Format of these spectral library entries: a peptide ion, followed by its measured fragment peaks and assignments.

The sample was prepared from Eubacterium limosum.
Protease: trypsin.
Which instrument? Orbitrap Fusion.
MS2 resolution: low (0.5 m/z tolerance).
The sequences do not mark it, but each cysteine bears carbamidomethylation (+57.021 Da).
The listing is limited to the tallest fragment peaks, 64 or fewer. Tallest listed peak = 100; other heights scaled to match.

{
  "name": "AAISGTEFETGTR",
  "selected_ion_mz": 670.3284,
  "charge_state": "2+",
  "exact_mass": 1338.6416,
  "peaks": [[333.19, 8, "y(3)"], [434.25, 22, "y(4)"], [444.90, 7], [468.88, 42], [469.66, 8], [498.14, 7], [525.93, 7], [527.47, 45], [528.40, 12], [533.73, 9], [543.15, 8], [563.28, 17, "y(5)"], [576.17, 24], [590.39, 18], [599.29, 28, "y(11)^2"], [599.98, 18], [612.50, 27], [613.50, 11], [616.60, 7], [617.57, 46], [618.31, 13], [620.50, 8], [622.47, 12], [630.35, 17, "b(7)"], [633.97, 9], [634.92, 36, "y(12)^2"], [635.81, 25], [638.37, 22], [639.31, 11], [643.80, 78], [644.86, 11], [648.19, 12], [649.32, 25], [650.01, 8], [652.41, 32], [654.58, 7], [656.86, 11], [658.11, 13], [658.82, 19], [661.23, 95, "parent-18^2"], [661.87, 100], [662.53, 42], [663.81, 20], [675.04, 8], [676.23, 7], [710.40, 27, "y(6)"], [711.42, 7, "y(6) iso1"], [839.39, 35, "y(7)"], [840.50, 12, "y(7) iso1"], [887.24, 11], [888.43, 11, "b(9)-18"], [906.47, 16, "b(9)"], [910.75, 7], [936.58, 16], [937.59, 13], [940.50, 12, "y(8)"], [941.60, 9, "y(8) iso1"], [997.57, 25, "y(9)"], [998.54, 10, "y(9) iso1"], [1007.60, 8, "b(10)"], [1053.62, 14], [1066.50, 10, "y(10)-18"], [1084.54, 35, "y(10)"], [1085.56, 16, "y(10) iso1"]]
}
Certainty: almost certain

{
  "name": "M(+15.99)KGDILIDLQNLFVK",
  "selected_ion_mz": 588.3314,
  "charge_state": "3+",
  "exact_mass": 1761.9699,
  "peaks": [[246.19, 2], [393.28, 4, "y(3)"], [394.14, 3], [394.89, 2], [451.94, 2], [489.10, 3], [508.39, 5, "b(9)^2"], [516.20, 2], [522.23, 2], [535.81, 2], [537.73, 4], [538.75, 2], [542.16, 8], [545.34, 2, "y(9)^2"], [546.58, 2], [553.37, 3], [561.52, 3], [562.58, 3], [563.43, 9, "b(10)-18^2"], [564.38, 2], [566.22, 2], [567.05, 100], [568.04, 11], [569.15, 2], [570.14, 3], [571.26, 2], [572.21, 7], [573.27, 7], [574.40, 2], [576.54, 5], [577.56, 3], [579.57, 6], [580.93, 3], [582.20, 3], [582.89, 2], [606.56, 2], [610.06, 3], [611.04, 2], [620.44, 3, "y(5)"], [629.39, 5, "b(11)^2"], [630.28, 2], [641.19, 4], [651.93, 2], [660.25, 2], [672.70, 1], [674.39, 4, "b(6)"], [678.61, 2], [685.99, 8, "b(12)^2"], [686.80, 2], [687.53, 2], [698.00, 2], [708.52, 2], [709.20, 2], [748.44, 5, "y(6)"], [749.41, 2, "y(6) iso1"], [754.21, 4], [759.65, 7], [760.43, 3], [799.90, 3], [801.02, 3], [809.12, 25, "b(14)^2"], [810.06, 8], [976.53, 2, "y(8)"], [977.57, 2, "y(8) iso1"]]
}
Certainty: almost certain